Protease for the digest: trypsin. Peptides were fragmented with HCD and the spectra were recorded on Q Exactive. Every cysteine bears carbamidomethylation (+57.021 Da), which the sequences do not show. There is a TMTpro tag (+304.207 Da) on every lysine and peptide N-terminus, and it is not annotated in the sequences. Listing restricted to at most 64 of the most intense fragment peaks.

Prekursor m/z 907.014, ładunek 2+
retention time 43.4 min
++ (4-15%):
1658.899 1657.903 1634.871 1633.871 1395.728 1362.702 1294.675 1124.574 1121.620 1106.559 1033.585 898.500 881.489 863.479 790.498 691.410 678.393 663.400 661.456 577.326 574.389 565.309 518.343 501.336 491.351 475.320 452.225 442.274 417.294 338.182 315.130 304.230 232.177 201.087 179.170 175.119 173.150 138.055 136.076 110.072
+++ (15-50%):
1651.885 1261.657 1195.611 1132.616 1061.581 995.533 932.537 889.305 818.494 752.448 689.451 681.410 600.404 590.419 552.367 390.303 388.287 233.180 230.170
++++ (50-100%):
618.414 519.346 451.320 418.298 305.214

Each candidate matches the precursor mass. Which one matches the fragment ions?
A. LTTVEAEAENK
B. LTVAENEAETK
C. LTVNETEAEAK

LTVAENEAETK (B).

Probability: 99%
Fragment annotation: 201.087: AE internal | 305.214: tag ion | 315.130: AEN internal | 390.303: a1 | 418.298: b1 | 451.320: y1 | 491.351: a2 | 501.336: b2-H2O | 519.346: b2 | 552.367: y2 | 590.419: a3 | 600.404: b3-H2O | 618.414: b3 | 661.456: a4 | 663.400: y3-H2O | 681.410: y3 | 689.451: b4 | 752.448: y4 | 790.498: a5 | 818.494: b5 | 863.479: y5-H2O | 881.489: y5 | 898.500: precursor-NH3++ | 932.537: b6 | 995.533: y6 | 1033.585: a7 | 1061.581: b7 | 1106.559: y7-H2O | 1124.574: y7 | 1132.616: b8 | 1195.611: y8 | 1261.657: b9 | 1294.675: y9 | 1362.702: b10 | 1395.728: y10